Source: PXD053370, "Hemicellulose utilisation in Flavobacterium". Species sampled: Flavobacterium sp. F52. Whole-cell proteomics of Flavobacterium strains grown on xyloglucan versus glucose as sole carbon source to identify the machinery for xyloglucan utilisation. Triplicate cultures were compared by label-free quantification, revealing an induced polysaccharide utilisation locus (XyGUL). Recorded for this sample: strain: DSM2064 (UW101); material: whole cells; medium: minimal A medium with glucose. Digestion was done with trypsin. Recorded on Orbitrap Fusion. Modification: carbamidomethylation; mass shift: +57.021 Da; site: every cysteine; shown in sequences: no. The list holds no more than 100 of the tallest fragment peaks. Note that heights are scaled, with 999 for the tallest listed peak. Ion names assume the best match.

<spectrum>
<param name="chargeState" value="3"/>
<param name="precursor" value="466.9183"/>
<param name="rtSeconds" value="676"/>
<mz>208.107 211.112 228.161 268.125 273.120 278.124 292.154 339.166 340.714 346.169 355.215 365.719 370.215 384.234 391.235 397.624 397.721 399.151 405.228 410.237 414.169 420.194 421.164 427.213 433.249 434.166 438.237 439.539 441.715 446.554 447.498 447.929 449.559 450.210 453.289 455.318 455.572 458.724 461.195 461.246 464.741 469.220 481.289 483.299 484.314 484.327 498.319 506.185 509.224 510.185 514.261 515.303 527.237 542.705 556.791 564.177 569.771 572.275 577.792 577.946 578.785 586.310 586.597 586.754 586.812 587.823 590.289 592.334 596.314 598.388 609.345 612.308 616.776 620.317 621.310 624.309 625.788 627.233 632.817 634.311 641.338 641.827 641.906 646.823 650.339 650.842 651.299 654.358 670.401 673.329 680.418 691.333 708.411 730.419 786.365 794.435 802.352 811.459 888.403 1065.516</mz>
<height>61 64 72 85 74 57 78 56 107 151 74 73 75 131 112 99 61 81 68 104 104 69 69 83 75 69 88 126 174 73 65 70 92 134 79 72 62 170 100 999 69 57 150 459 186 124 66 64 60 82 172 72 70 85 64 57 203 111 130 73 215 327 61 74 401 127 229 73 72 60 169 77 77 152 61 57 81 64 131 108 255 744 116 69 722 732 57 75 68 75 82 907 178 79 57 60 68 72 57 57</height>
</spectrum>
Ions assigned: 211.112 b2-NH3, 346.169 y6²⁺, 384.234 b3, 405.228 b7²⁺, 450.210 y8-NH3²⁺, 458.724 y8²⁺, 461.246 y4, 483.299 b4, 572.275 y5-H2O, 577.792 y10-NH3²⁺, 586.310 y10²⁺, 586.812 y10²⁺ M+1, 590.289 y5, 641.338 y11-H2O²⁺, 641.827 y11-NH3²⁺, 650.339 y11²⁺, 650.842 y11²⁺ M+1, 673.329 y6-H2O, 680.418 a6, 691.333 y6, 708.411 b6, 802.352 y7-NH3
Best candidate: VQRVPQTETQGR (firm, 99%)
PTMs: none | Chemical formula: C57H99N21O20 | Calculated mass: 1397.7375 Da | Cleavages seen: 7 of 11 | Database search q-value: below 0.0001 | Precursor neutral mass: 1397.733 Da | Residues the ladder does not order: P5-Q6, T9-R12